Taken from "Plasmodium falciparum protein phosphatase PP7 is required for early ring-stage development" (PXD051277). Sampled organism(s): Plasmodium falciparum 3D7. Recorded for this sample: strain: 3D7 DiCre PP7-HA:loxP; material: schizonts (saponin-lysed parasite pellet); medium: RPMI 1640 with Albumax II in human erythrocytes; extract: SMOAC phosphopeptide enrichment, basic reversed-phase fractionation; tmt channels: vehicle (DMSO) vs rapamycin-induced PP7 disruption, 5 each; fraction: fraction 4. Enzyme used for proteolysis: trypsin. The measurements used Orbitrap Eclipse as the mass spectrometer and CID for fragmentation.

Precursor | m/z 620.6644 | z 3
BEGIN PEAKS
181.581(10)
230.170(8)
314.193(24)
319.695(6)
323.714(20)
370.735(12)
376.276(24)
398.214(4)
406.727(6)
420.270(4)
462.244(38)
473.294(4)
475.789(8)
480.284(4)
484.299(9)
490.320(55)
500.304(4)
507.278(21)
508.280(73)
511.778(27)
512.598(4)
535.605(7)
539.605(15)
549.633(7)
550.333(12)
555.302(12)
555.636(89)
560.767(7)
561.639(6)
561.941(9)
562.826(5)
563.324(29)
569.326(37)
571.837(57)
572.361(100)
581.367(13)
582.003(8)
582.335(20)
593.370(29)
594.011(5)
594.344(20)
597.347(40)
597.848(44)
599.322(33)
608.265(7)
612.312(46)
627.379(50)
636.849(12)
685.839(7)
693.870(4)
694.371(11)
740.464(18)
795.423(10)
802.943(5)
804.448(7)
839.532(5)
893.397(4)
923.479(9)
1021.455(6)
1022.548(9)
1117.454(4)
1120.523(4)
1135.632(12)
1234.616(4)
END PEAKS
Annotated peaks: 376.276 (y1), 490.320 (y2), 627.379 (y3), 314.193 (y3^2), 740.464 (y4), 370.735 (y4^2), 839.532 (y5), 420.270 (y5^2), 484.299 (y6^2), 597.347 (y8^2), 500.304 (b3), 893.397 (b6), 1021.455 (b7), 1120.523 (b8), 685.839 (b10^2), 473.294 (y2-NH3), 475.789 (y6-NH3^2), 569.326 (b4-H3PO4), 795.423 (b6-H3PO4), 923.479 (b7-H3PO4), 1022.548 (b8-H3PO4), 1135.632 (b9-H3PO4), 636.849 (b10-H3PO4^2), 693.870 (b11-H3PO4^2), 230.170 (whole tag), 597.848 (y8^2 isotope)
Interpretation: (tmt)-GNVS(ph)PEQVIHNK(tmt)
Estimated confidence: firm, 99%
Theoretical neutral mass: 1858.9708 Da
Explained intensity: 35%
Bond coverage: 8 of 11
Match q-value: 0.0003
Protein's organism: Plasmodium falciparum
Measured neutral mass: 1858.971 Da